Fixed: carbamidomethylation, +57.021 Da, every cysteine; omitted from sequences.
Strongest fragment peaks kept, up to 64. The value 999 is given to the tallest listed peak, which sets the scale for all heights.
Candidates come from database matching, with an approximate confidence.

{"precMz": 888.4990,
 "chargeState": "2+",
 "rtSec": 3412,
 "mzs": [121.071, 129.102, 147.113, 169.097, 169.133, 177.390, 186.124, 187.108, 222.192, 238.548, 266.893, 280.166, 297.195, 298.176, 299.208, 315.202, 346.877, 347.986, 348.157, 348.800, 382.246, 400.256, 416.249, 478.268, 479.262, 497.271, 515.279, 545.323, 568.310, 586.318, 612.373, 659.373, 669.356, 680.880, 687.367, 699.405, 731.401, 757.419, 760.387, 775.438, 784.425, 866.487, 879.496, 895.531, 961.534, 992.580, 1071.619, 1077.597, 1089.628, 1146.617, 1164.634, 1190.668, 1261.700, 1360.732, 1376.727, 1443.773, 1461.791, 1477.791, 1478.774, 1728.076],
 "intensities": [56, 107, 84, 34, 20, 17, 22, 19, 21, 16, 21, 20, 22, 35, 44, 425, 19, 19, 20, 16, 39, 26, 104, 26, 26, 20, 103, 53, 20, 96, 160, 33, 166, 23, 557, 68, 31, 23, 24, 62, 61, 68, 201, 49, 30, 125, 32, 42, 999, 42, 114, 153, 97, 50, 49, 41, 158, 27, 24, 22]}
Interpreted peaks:
147.11 → y1 +K
315.20 → y3 +PA
416.25 → y4 +T
612.37 → y6 +PV
699.41 → y7 +S
895.53 → y9 +PV
992.58 → y10 +P
1089.63 → y11 +P
545.32 → y11^2+
1190.67 → y12 +T
1376.73 → y14 +DA
1477.79 → y15 +T
186.12 → b2 +KG
299.21 → b3 +L
400.26 → b4 +T
515.28 → b5 +D
586.32 → b6 +A
687.37 → b7 +T
784.43 → b8 +P
1077.60 → b11 +PPV
1164.63 → b12 +S
1261.70 → b13 +P
1360.73 → b14 +V
680.88 → b14^2+
1461.79 → b15 +T
731.40 → b15^2+
129.10 → y1-18
298.18 → y3-17
1071.62 → y11-18
169.10 → b2-17
382.25 → b4-18
497.27 → b5-18
568.31 → b6-18
669.36 → b7-18
1146.62 → b12-18
1443.77 → b15-18
659.37 → a7
879.50 → precursor-18^2+
187.11 → VS internal
478.27 → PPPVS internal
Ranked matches:
1) KGLTDATPPPVSPVTPAK, 0.99
Molecular formula: C80H134N20O25; Calculated mass: 1774.9829 Da; Explained intensity: 89%; Bond coverage: 14 of 17; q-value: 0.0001; Measured neutral mass: 1774.983 Da; Residues whose order the peaks leave open: K1-G2, P10-V11, P16-A17

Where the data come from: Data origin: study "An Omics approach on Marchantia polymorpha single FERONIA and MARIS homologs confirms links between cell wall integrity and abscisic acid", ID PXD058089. Derived from Marchantia polymorpha. The sample: run type: fraction series; material: thallus with rhizoids; pooled conditions: Tak-1, Tak-2, Mpfer-1, Mpmri-1; extract: strong cation exchange fractionation; fraction: SCX fraction 7. The peptides come from proteins digested with trypsin. The instrument in this experiment was Q Exactive Plus; ions were fragmented by HCD.